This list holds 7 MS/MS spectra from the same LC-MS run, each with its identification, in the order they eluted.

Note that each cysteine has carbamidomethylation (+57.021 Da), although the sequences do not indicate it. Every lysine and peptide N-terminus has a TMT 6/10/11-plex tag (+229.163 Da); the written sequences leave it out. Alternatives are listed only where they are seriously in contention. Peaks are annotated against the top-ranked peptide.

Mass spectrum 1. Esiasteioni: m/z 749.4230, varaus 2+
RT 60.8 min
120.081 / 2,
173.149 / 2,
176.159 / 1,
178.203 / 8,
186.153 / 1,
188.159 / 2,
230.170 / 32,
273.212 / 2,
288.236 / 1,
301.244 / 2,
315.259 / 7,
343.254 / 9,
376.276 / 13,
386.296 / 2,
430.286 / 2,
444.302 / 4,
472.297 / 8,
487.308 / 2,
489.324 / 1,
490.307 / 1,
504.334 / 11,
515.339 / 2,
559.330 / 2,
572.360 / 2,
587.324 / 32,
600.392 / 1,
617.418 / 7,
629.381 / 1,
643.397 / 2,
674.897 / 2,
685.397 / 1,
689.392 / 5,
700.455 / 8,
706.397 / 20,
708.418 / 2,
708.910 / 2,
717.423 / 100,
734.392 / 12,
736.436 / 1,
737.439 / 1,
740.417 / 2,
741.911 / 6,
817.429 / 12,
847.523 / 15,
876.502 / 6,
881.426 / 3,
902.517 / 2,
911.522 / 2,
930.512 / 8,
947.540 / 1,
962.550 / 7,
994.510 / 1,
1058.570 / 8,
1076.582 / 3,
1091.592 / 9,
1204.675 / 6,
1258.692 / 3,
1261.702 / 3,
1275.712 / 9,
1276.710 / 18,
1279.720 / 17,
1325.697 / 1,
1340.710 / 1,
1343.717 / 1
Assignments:
| m/z | ion |
|---|---|
| 376.28 | y_1 +K |
| 504.33 | y_2 +Q |
| 617.42 | y_3 +I |
| 911.52 | y_5 +FM[Oxidation] |
| 343.25 | b_1 +L |
| 472.30 | b_2 +E |
| 587.32 | b_3 +D |
| 734.39 | b_4 +F |
| 881.43 | b_5 +M[Oxidation] |
| 994.51 | b_6 +I |
| 487.31 | y_2-NH3 |
| 600.39 | y_3-NH3 |
| 700.46 | y_4-CH4SO |
| 847.52 | y_5-CH4SO |
| 962.55 | y_6-CH4SO |
| 1091.59 | y_7-CH4SO |
| 817.43 | b_5-CH4SO |
| 930.51 | b_6-CH4SO |
| 1058.57 | b_7-CH4SO |
| 315.26 | a_1 |
| 444.30 | a_2 |
| 559.33 | a_3 |
| 706.40 | a_4 |
| 717.42 | precursor-CH4SO^2+ |
| 740.42 | precursor-H2O^2+ |
| 120.08 | immonium F |
| 230.17 | tag ion |
Proposed sequence: LEDFM[Oxidation]IQK (prob. 0.99)
Elemental formula: C62[13C]8H114N12[15N]2O19S; Calculated mass: 1496.8314 Da; Explained intensity: 73%; Backbone bonds with an ion: 7 of 7

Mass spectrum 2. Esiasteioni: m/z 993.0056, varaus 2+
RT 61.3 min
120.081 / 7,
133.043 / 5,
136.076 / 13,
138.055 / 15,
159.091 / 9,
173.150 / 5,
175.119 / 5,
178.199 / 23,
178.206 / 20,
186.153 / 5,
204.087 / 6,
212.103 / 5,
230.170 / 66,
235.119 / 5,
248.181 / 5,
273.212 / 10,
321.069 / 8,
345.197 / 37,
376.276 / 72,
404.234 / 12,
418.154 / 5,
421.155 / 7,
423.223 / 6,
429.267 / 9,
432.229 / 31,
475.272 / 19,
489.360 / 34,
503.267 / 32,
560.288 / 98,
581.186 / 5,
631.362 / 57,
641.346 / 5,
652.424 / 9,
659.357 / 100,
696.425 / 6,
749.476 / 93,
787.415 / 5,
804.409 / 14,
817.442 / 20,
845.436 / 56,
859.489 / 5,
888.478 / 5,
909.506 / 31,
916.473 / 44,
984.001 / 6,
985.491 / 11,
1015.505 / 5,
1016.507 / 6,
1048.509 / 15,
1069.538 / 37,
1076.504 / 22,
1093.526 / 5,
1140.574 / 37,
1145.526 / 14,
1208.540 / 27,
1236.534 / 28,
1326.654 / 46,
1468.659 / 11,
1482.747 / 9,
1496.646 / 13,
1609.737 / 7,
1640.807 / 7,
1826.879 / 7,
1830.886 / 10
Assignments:
| m/z | ion |
|---|---|
| 376.28 | y_1 +K |
| 489.36 | y_2 +L |
| 652.42 | y_3 +Y |
| 749.48 | y_4 +P |
| 909.51 | y_5 +C |
| 1069.54 | y_6 +C |
| 1140.57 | y_7 +A |
| 1326.65 | y_8 +W |
| 1482.75 | y_10 +GV |
| 1640.81 | y_12 +SA |
| 345.20 | b_1 +D |
| 432.23 | b_2 +S |
| 503.27 | b_3 +A |
| 560.29 | b_4 +G |
| 659.36 | b_5 +V |
| 845.44 | b_6 +W |
| 916.47 | b_7 +A |
| 1076.50 | b_8 +C |
| 1236.53 | b_9 +C |
| 1496.65 | b_11 +PY |
| 1609.74 | b_12 +L |
| 641.35 | b_5-H2O |
| 404.23 | a_2 |
| 475.27 | a_3 |
| 631.36 | a_5 |
| 817.44 | a_6 |
| 888.48 | a_7 |
| 1048.51 | a_8 |
| 1208.54 | a_9 |
| 1468.66 | a_11 |
| 984.00 | precursor-H2O^2+ |
| 321.07 | internal-CC |
| 418.15 | internal-WAC |
| 421.16 | internal-CPY |
| 581.19 | internal-CCPY |
| 133.04 | immonium C(cam) |
| 136.08 | immonium Y |
| 159.09 | immonium W |
| 230.17 | tag ion |
Proposed sequence: DSAGVWACCPYLK (prob. 0.99)
Elemental formula: C83[13C]8H139N19[15N]2O24S2; Calculated mass: 1983.9952 Da; Explained intensity: 84%; Backbone bonds with an ion: 12 of 12

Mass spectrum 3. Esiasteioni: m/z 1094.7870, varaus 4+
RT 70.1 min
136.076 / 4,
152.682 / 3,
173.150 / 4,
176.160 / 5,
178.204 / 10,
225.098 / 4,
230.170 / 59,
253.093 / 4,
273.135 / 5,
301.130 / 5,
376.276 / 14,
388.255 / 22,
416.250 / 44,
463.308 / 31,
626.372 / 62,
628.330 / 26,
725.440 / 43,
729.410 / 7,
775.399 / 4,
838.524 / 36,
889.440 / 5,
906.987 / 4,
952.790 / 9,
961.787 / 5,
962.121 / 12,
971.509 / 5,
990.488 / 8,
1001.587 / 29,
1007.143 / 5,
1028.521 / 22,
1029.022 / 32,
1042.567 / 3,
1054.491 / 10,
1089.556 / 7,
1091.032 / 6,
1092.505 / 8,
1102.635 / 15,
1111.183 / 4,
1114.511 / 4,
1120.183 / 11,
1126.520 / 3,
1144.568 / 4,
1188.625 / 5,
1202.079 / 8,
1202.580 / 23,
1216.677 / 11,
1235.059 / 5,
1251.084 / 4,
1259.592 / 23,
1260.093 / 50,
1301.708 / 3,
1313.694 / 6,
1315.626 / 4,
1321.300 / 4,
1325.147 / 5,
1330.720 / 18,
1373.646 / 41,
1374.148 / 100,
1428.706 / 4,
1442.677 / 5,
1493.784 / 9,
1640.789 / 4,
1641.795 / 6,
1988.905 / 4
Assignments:
| m/z | ion |
|---|---|
| 376.28 | y_1 +K |
| 463.31 | y_2 +S |
| 626.37 | y_3 +Y |
| 725.44 | y_4 +V |
| 838.52 | y_5 +L |
| 1001.59 | y_6 +Y |
| 1102.64 | y_7 +T |
| 1216.68 | y_8 +N |
| 1330.72 | y_9 +N |
| 1493.78 | y_10 +Y |
| 416.25 | b_1 +W |
| 628.33 | b_3 +PD |
| 775.40 | b_4 +F |
| 889.44 | b_5 +N |
| 990.49 | b_6 +T |
| 1089.56 | b_7 +V |
| 1188.63 | b_8 +V |
| 1301.71 | b_9 +I |
| 729.41 | b_10^2+ +R |
| 1028.52 | b_15^2+ |
| 1144.57 | b_17^2+ +MT |
| 1202.08 | b_18^2+ +D |
| 1259.59 | b_19^2+ +D |
| 1373.65 | b_21^2+ +LD |
| 961.79 | b_22^3+ +H |
| 1313.69 | y_9-NH3 |
| 1251.08 | b_19-NH3^2+ |
| 388.26 | a_1 |
| 225.10 | internal-DH-CO |
| 253.09 | internal-DH |
| 273.14 | internal-HY-CO |
| 301.13 | internal-HY |
| 136.08 | immonium Y |
| 230.17 | tag ion |
| 962.12 | b_22^3+ isotope |
| 1029.02 | b_15^2+ isotope |
| 1202.58 | b_18^2+ isotope |
| 1260.09 | b_19^2+ isotope |
| 1374.15 | b_21^2+ isotope |
Proposed sequence: WPDFNTVVIRPQEEDMTDDLDHYNNTYLVYSK (prob. 0.99)
Elemental formula: C191[13C]8H293N45[15N]2O62S; Calculated mass: 4375.1149 Da; Explained intensity: 86%; Backbone bonds with an ion: 24 of 31

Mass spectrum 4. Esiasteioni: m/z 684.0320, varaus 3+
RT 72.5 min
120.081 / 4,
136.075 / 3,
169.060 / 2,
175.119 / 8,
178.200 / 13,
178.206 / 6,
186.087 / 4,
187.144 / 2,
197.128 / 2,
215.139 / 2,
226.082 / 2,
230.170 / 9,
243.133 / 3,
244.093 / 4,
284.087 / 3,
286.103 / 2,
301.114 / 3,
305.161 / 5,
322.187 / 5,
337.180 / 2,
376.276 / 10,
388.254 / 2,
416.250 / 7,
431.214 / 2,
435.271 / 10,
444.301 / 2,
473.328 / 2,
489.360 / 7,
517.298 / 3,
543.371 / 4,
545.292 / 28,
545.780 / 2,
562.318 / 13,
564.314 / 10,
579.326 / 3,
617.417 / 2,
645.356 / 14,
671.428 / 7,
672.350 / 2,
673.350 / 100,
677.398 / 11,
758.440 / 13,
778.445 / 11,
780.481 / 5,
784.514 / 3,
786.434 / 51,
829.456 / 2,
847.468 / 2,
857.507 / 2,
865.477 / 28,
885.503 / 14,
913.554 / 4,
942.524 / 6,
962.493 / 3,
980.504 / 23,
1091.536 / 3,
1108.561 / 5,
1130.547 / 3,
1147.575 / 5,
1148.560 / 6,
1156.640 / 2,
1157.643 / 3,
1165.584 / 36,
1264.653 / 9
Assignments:
| m/z | ion |
|---|---|
| 175.12 | y_1 +R |
| 322.19 | y_2 +F |
| 435.27 | y_3 +I |
| 564.31 | y_4 +E |
| 677.40 | y_5 +L |
| 778.45 | y_6 +T |
| 865.48 | y_7 +S |
| 980.50 | y_8 +D |
| 1108.56 | y_9 +Q |
| 1165.58 | y_10 +G |
| 1264.65 | y_11 +V |
| 416.25 | b_1 +W |
| 545.29 | b_2 +E |
| 673.35 | b_3 +Q |
| 786.43 | b_4 +I |
| 885.50 | b_5 +V |
| 942.52 | b_6 +G |
| 305.16 | y_2-NH3 |
| 847.47 | y_7-H2O |
| 962.49 | y_8-H2O |
| 1091.54 | y_9-NH3 |
| 545.78 | y_9-H2O^2+ |
| 1147.58 | y_10-H2O |
| 1148.56 | y_10-NH3 |
| 388.25 | a_1 |
| 517.30 | a_2 |
| 645.36 | a_3 |
| 758.44 | a_4 |
| 857.51 | a_5 |
| 186.09 | internal-GQ |
| 187.14 | internal-TL-CO |
| 197.13 | internal-TL-H2O |
| 215.14 | internal-TL |
| 243.13 | internal-LE |
| 244.09 | internal-QD |
| 301.11 | internal-GQD |
| 431.21 | internal-STLE |
| 120.08 | immonium F |
| 230.17 | tag ion |
Proposed sequence: WEQIVGQDSTLEIFR (prob. 0.99)
Elemental formula: C90[13C]4H145N22[15N]O28; Calculated mass: 2049.0734 Da; Explained intensity: 81%; Backbone bonds with an ion: 14 of 14

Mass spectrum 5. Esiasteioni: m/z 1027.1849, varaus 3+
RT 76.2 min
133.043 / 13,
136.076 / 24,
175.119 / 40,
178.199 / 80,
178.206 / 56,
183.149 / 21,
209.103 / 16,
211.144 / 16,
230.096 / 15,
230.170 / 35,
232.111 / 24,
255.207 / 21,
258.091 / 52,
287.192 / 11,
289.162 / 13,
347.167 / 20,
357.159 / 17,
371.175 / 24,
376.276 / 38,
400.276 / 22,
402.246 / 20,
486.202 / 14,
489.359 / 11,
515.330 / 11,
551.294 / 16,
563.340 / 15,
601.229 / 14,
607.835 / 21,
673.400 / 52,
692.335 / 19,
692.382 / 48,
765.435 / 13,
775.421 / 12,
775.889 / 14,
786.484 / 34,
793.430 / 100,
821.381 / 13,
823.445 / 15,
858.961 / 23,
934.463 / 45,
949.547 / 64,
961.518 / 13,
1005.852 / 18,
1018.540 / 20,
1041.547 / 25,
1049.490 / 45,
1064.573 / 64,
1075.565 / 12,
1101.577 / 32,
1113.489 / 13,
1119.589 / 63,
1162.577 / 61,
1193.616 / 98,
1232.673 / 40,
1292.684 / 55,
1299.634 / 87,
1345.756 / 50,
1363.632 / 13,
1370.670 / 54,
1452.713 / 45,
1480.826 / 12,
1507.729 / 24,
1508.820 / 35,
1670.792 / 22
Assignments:
| m/z | ion |
|---|---|
| 175.12 | y_1 +R |
| 1113.49 | y_9 |
| 1363.63 | y_11 +HL |
| 287.19 | b_1 +G |
| 400.28 | b_2 +I |
| 563.34 | b_3 +Y |
| 692.38 | b_4 +E |
| 793.43 | b_5 +T |
| 961.52 | b_7 +PA |
| 1018.54 | b_8 +G |
| 1119.59 | b_9 +T |
| 1232.67 | b_10 +I |
| 1345.76 | b_11 +L |
| 1508.82 | b_12 +Y |
| 823.45 | b_13^2+ +H |
| 858.96 | b_14^2+ +A |
| 1041.55 | b_17^2+ +HLD |
| 692.34 | y_6-CH4SO |
| 821.38 | y_7-CH4SO |
| 934.46 | y_8-CH4SO |
| 1049.49 | y_9-CH4SO |
| 1162.58 | y_10-CH4SO |
| 1299.63 | y_11-CH4SO |
| 1370.67 | y_12-CH4SO |
| 1507.73 | y_13-CH4SO |
| 1670.79 | y_14-CH4SO |
| 775.42 | b_5-H2O |
| 1101.58 | b_9-H2O |
| 765.44 | a_5 |
| 1480.83 | a_12 |
| 1005.85 | precursor-CH4SO^3+ |
| 136.08 | immonium Y |
| 230.17 | tag ion |
Proposed sequence: GIYETPAGTILYHAHLDIEAFTM[Oxidation]DR (prob. 0.99)
Elemental formula: C136[13C]4H212N33[15N]O42S; Calculated mass: 3078.5324 Da; Explained intensity: 52%; Backbone bonds with an ion: 16 of 24

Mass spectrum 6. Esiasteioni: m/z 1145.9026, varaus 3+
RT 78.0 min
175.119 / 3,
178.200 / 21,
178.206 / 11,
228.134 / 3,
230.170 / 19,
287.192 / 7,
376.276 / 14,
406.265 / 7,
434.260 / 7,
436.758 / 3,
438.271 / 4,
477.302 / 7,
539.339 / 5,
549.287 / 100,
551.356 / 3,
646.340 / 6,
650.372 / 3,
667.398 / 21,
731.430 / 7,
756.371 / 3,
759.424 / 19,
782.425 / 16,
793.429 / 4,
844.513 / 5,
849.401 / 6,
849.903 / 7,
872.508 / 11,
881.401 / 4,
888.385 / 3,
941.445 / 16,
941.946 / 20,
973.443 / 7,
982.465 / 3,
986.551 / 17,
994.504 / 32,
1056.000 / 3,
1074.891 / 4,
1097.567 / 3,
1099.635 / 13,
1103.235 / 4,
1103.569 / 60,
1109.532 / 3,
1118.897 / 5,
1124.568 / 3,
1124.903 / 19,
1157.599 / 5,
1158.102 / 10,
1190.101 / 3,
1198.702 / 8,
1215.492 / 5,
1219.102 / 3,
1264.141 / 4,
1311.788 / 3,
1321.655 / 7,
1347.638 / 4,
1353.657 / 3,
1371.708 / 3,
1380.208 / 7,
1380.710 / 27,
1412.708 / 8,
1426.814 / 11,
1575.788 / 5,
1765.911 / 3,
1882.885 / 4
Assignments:
| m/z | ion |
|---|---|
| 376.28 | y_1 +K |
| 539.34 | y_2 +Y |
| 667.40 | y_3 +Q |
| 782.43 | y_4 +D |
| 994.50 | y_6 +PD |
| 1109.53 | y_7 +D |
| 287.19 | b_1 +G |
| 434.26 | b_2 +F |
| 549.29 | b_3 +D |
| 646.34 | b_4 +P |
| 759.42 | b_5 +L |
| 872.51 | b_6 +L |
| 986.55 | b_7 +N |
| 1099.64 | b_8 +L |
| 1198.70 | b_9 +V |
| 1311.79 | b_10 +L |
| 1426.81 | b_11 +D |
| 650.37 | y_3-NH3 |
| 406.27 | a_2 |
| 731.43 | a_5 |
| 844.51 | a_6 |
| 1124.57 | precursor-CH4SO^3+ |
| 228.13 | internal-LN |
| 438.27 | internal-PLLN |
| 551.36 | internal-PLLNL |
| 230.17 | tag ion |
Proposed sequence: GFDPLLNLVLDGTM[Oxidation]EYM[Oxidation]RDPDDQYK (prob. 0.99)
Elemental formula: C146[13C]8H237N33[15N]2O49S2; Calculated mass: 3434.6780 Da; Explained intensity: 52%; Backbone bonds with an ion: 17 of 24

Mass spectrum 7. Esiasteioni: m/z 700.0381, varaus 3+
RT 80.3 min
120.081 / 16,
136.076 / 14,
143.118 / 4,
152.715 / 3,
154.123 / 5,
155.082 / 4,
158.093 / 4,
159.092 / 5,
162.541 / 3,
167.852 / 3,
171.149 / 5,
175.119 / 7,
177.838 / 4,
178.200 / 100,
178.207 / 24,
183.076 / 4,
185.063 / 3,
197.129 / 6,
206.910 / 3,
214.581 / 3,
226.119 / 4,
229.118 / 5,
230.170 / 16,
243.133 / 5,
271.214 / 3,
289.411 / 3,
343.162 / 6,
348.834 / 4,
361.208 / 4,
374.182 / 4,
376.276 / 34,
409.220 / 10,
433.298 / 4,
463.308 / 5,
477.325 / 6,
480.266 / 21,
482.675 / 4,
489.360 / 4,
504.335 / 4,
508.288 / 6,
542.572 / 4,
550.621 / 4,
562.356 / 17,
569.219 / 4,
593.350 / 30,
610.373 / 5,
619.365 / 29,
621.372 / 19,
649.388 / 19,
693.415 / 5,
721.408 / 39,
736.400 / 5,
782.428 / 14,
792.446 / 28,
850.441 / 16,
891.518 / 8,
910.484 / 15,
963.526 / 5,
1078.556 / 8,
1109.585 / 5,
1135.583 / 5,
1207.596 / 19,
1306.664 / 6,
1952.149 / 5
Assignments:
| m/z | ion |
|---|---|
| 175.12 | y_1 +R |
| 409.22 | y_3 +FS |
| 508.29 | y_4 +V |
| 621.37 | y_5 +L |
| 736.40 | y_6 +D |
| 850.44 | y_7 +N |
| 963.53 | y_8 +L |
| 1078.56 | y_9 +D |
| 1207.60 | y_10 +E |
| 1306.66 | y_11 +V |
| 480.27 | b_2 +SY |
| 593.35 | b_3 +I |
| 721.41 | b_4 +Q |
| 792.45 | b_5 +A |
| 891.52 | b_6 +V |
| 1135.58 | b_8 +ED |
| 158.09 | y_1-NH3 |
| 693.42 | a_4 |
| 343.16 | internal-DLN |
| 120.08 | immonium F |
| 136.08 | immonium Y |
| 230.17 | tag ion |
Proposed sequence: SYIQAVEDLNDLVFSR (prob. 0.99)
Elemental formula: C91[13C]4H149N22[15N]O30; Calculated mass: 2097.0945 Da; Explained intensity: 43%; Backbone bonds with an ion: 13 of 15

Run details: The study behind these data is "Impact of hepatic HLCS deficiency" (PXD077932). The material is from Mus musculus. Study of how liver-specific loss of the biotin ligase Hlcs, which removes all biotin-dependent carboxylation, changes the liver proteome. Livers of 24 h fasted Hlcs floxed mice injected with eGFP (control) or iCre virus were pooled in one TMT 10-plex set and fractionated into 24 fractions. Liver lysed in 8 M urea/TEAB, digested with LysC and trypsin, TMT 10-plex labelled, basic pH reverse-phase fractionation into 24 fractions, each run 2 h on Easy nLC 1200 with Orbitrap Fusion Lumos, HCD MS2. Conditions of this sample: run type: fraction series; material: liver; genotype: Hlcs floxed; time: 24 h fasted; tmt mix: eGFP-injected control and iCre-injected Hlcs liver knockout; fraction: 7. The proteins were cleaved with trypsin. Data were collected with HCD fragmentation on Orbitrap Fusion Lumos.